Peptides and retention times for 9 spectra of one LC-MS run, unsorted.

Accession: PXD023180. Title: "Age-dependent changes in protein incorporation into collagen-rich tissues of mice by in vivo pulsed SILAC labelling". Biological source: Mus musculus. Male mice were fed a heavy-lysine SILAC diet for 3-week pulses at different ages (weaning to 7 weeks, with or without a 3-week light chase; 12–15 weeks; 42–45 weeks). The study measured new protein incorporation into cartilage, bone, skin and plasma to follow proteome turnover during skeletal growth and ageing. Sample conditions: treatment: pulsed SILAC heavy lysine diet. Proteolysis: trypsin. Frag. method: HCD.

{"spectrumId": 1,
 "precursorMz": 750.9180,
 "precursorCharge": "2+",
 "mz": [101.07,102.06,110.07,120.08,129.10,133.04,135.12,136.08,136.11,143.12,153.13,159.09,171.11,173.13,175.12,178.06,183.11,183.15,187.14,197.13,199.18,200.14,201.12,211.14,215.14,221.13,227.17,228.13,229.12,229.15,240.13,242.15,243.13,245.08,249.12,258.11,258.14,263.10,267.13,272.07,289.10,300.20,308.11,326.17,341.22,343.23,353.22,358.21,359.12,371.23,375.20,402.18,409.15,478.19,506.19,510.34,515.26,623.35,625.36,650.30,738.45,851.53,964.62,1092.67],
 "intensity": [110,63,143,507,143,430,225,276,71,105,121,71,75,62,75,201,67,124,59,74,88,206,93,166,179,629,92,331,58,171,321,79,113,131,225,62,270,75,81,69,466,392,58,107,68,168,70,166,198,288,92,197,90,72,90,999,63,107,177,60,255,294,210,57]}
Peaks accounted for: {"101.07": "immonium Q", "120.08": "immonium F", "133.04": "immonium C(cam)", "135.12": "y1-H2O", "136.11": "y1-NH3", "153.13": "y1", "221.13": "a2", "249.12": "b2", "300.20": "y2", "326.17": "internal-LDP", "358.21": "internal-PIF", "402.18": "internal-C[Carbamidomethyl]QL", "409.15": "b3", "510.34": "y4", "515.26": "internal-C[Carbamidomethyl]QLI", "625.36": "y5", "650.30": "b5", "738.45": "y6", "851.53": "y7", "964.62": "y8", "1092.67": "y9"}
Match: TFC[Carbamidomethyl]QLILDPIFK[Label:13C(6)], probability 0.99
RT: 65.0 min

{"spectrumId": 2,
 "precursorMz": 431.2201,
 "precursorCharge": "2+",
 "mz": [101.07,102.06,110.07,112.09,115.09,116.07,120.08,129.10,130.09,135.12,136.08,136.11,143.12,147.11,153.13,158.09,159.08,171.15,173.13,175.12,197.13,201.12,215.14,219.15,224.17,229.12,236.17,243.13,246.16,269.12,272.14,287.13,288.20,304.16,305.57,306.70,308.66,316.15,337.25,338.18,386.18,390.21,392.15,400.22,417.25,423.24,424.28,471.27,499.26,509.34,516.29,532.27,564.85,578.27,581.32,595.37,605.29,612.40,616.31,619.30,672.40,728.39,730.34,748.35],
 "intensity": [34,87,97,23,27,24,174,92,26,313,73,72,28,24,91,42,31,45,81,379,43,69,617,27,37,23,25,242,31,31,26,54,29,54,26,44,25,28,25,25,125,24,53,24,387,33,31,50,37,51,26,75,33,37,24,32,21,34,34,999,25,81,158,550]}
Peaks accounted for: {"102.06": "immonium E", "112.09": "immonium R-NH3", "158.09": "y1-NH3", "175.12": "y1", "201.12": "internal-DL-CO", "215.14": "a2", "229.12": "internal-DL", "243.13": "b2", "287.13": "y2-NH3", "304.16": "y2", "316.15": "internal-SDL", "400.22": "y3-NH3", "417.25": "y3", "532.27": "y4", "619.30": "y5", "730.34": "y6-H2O", "748.35": "y6"}
Match: IESDLER, probability 0.99
RT: 26.6 min

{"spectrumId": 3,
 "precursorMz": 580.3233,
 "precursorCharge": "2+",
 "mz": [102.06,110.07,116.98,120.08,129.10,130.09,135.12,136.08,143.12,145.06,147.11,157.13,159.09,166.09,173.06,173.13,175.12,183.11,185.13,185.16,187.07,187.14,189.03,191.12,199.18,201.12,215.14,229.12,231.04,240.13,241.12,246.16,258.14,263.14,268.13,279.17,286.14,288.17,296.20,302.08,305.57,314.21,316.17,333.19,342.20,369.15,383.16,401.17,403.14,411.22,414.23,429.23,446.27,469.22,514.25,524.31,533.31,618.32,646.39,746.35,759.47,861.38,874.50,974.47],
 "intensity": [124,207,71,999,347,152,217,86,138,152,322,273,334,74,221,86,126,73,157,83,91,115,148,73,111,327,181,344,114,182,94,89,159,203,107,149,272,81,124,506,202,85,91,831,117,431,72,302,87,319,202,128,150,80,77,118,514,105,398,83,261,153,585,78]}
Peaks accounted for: {"129.10": "y1-H2O", "130.09": "y1-NH3", "145.06": "a2", "147.11": "y1", "159.09": "immonium W", "173.06": "b2", "258.14": "a3", "268.13": "b3-H2O", "286.14": "b3", "296.20": "internal-LIS-H2O", "314.21": "internal-LIS", "316.17": "y2-NH3", "333.19": "y2", "342.20": "internal-LDL", "383.16": "b4-H2O", "401.17": "b4", "429.23": "internal-DLIS", "446.27": "y3", "514.25": "b5", "533.31": "y4", "646.39": "y5", "759.47": "y6", "874.50": "y7"}
Match: DGLDLISIWK, probability 0.99
RT: 69.5 min

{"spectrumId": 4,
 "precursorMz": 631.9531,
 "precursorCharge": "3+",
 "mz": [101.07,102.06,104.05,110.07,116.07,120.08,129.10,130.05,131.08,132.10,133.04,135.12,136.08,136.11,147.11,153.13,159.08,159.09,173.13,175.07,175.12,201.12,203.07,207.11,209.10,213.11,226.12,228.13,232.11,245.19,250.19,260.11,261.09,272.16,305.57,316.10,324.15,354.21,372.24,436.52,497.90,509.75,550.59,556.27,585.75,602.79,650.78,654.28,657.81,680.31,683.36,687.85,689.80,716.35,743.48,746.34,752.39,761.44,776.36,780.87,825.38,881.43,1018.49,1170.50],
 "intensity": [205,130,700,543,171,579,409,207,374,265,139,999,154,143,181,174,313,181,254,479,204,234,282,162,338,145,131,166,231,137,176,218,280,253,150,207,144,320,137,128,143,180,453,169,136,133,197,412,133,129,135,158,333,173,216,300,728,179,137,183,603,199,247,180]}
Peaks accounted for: {"101.07": "immonium Q", "102.06": "immonium E", "104.05": "immonium M", "110.07": "immonium H", "135.12": "y1-H2O", "136.11": "y1-NH3", "153.13": "y1", "159.09": "immonium W", "175.07": "a2", "203.07": "b2", "226.12": "y5-H2O^2", "316.10": "b3-H2O", "354.21": "y4", "509.75": "y10^2", "556.27": "y6", "602.79": "y11^2", "657.81": "y12-H2O^2", "716.35": "y13^2", "752.39": "y8", "780.87": "y14^2", "881.43": "y9", "1018.49": "y10"}
Match: DSMEVQWHEPVSDGGSK[Label:13C(6)], probability 0.99
RT: 38.8 min

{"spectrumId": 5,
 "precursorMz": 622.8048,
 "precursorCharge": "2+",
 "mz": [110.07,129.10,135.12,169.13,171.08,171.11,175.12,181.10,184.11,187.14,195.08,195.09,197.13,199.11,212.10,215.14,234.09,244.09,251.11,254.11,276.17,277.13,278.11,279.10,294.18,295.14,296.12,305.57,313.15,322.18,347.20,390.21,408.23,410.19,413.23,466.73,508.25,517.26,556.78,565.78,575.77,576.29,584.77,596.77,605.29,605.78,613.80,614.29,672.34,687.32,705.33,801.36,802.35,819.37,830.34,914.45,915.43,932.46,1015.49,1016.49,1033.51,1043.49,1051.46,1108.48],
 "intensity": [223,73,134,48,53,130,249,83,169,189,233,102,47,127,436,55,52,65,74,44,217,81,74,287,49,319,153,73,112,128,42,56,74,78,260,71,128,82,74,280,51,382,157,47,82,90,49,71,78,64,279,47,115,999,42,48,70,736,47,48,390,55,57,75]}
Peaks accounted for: {"110.07": "immonium H", "171.11": "internal-PT-CO", "175.12": "y1", "181.10": "internal-PT-H2O", "184.11": "a2", "187.14": "internal-TL-CO", "195.08": "b2-NH3", "197.13": "internal-TL-H2O", "199.11": "internal-PT", "212.10": "b2", "215.14": "internal-TL", "244.09": "internal-NE", "276.17": "y2", "295.14": "b3-H2O", "296.12": "b3-NH3", "313.15": "b3", "408.23": "b4-H2O", "410.19": "y6^2", "413.23": "y3", "466.73": "y7^2", "508.25": "y8-H2O^2", "517.26": "y8^2", "556.78": "y9-H2O^2", "565.78": "y9^2", "576.29": "y4", "613.80": "prec-H2O^2", "614.29": "prec-NH3^2", "687.32": "y5-H2O", "705.33": "y5", "801.36": "y6-H2O", "802.35": "y6-NH3", "819.37": "y6", "914.45": "y7-H2O", "915.43": "y7-NH3", "932.46": "y7", "1015.49": "y8-H2O", "1016.49": "y8-H2O isotope", "1033.51": "y8"}
Match: NPTLNEYHTR, probability 0.99
RT: 25.9 min

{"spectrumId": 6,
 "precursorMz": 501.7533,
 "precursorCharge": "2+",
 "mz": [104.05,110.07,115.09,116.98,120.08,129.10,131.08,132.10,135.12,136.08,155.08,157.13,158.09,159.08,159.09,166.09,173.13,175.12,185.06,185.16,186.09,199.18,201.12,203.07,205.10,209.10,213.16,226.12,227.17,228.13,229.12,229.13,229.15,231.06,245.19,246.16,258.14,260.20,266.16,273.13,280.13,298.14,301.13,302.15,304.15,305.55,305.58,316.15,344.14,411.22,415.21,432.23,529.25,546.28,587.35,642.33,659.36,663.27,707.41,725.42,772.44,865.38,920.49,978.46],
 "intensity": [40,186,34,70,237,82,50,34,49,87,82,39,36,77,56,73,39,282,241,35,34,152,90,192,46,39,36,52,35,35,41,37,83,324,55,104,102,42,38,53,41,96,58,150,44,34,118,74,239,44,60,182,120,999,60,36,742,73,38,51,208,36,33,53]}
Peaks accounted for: {"158.09": "y1-NH3", "159.09": "immonium W", "175.12": "y1", "199.18": "internal-LI-CO", "201.12": "internal-DL-CO", "203.07": "a2", "227.17": "internal-LI", "228.13": "internal-IN", "229.12": "internal-DL", "229.13": "y2-NH3", "231.06": "b2", "246.16": "y2", "273.13": "internal-NW-CO", "301.13": "internal-NW", "316.15": "a3", "344.14": "b3", "415.21": "y3-NH3", "432.23": "y3", "529.25": "y4-NH3", "546.28": "y4", "642.33": "y5-NH3", "659.36": "y5", "772.44": "y6"}
Match: DDLINWAR, probability 0.99
RT: 50.8 min

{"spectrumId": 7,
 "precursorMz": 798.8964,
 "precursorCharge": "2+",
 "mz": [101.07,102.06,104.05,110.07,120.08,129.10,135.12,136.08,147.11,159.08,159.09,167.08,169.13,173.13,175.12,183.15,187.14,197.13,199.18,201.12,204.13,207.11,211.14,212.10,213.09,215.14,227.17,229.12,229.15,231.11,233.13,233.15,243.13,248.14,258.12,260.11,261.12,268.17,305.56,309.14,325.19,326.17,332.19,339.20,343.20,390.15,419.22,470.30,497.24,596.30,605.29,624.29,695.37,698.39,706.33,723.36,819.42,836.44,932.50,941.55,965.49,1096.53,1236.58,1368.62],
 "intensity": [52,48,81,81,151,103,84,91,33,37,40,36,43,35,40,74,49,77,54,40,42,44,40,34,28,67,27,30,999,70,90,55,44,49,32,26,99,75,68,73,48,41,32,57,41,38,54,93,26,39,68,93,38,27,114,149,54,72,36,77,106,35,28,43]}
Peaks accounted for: {"102.06": "immonium E", "104.05": "immonium M", "110.07": "immonium H", "159.08": "internal-SA", "211.14": "y2-H2O", "212.10": "internal-NP", "215.14": "internal-LE-CO", "229.15": "y2", "243.13": "internal-LE", "325.19": "y3-H2O", "326.17": "y3-NH3", "343.20": "y3", "596.30": "a6", "624.29": "b6", "695.37": "a7", "706.33": "b7-NH3", "723.36": "b7", "819.42": "b8-NH3", "836.44": "b8", "965.49": "b9", "1096.53": "b10", "1236.58": "b12-H2O"}
Match: GMNALHVLEMSANPL, probability 0.98
RT: 59.7 min

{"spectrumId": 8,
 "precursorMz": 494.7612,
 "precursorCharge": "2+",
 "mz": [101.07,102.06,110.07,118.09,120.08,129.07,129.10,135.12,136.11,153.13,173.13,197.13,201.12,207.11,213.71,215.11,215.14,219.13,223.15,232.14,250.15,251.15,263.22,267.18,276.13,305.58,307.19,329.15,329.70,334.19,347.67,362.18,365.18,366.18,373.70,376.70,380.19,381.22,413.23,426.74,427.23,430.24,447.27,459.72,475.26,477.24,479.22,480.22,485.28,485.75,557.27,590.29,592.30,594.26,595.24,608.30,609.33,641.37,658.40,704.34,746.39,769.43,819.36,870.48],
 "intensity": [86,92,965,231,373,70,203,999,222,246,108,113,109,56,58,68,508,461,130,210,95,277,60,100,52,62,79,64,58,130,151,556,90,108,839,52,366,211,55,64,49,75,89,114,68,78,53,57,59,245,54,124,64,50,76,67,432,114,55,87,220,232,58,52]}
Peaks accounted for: {"102.06": "a1", "110.07": "immonium H", "135.12": "y1-H2O", "136.11": "y1-NH3", "153.13": "y1", "215.14": "a2", "223.15": "internal-LH-CO", "250.15": "y2-NH3", "251.15": "internal-LH", "267.18": "y2", "362.18": "b3-H2O", "365.18": "y6-NH3^2", "366.18": "internal-HLD", "373.70": "y6^2", "380.19": "b3", "381.22": "y3", "430.24": "y7^2", "475.26": "b4-H2O", "479.22": "y4-NH3", "480.22": "internal-HLDN", "485.75": "prec-H2O^2", "590.29": "b5-H2O", "592.30": "y5-NH3", "608.30": "b5", "609.33": "y5", "704.34": "b6-H2O", "746.39": "y6", "819.36": "b7-NH3"}
Match: ELHLDNNK[Label:13C(6)], probability 0.99
RT: 23.9 min

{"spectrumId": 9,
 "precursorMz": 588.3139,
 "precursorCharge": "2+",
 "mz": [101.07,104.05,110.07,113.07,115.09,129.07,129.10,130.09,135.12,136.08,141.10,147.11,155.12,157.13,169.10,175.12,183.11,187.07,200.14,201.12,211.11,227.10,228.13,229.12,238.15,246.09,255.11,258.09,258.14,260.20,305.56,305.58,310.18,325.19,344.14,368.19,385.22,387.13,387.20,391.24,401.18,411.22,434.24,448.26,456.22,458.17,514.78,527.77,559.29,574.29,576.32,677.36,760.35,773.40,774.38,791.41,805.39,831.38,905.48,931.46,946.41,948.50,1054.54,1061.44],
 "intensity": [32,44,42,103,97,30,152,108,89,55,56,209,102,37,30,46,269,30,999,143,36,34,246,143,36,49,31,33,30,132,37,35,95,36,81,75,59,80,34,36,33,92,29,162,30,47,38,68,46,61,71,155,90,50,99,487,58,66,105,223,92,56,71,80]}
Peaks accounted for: {"101.07": "immonium Q", "104.05": "immonium M", "129.10": "y1-H2O", "130.09": "y1-NH3", "147.11": "y1", "200.14": "a2", "211.11": "b2-NH3", "228.13": "b2", "260.20": "y2", "368.19": "b3-NH3", "385.22": "b3", "387.20": "y7-H2O^2", "391.24": "y3", "401.18": "internal-NTQG", "448.26": "y4", "559.29": "y5-NH3", "576.32": "y5", "677.36": "y6", "773.40": "y7-H2O", "774.38": "y7-NH3", "791.41": "y7", "931.46": "y8-NH3", "948.50": "y8"}
Match: NLR[Deamidated]NTQGMLK, probability 0.90
RT: 32.4 min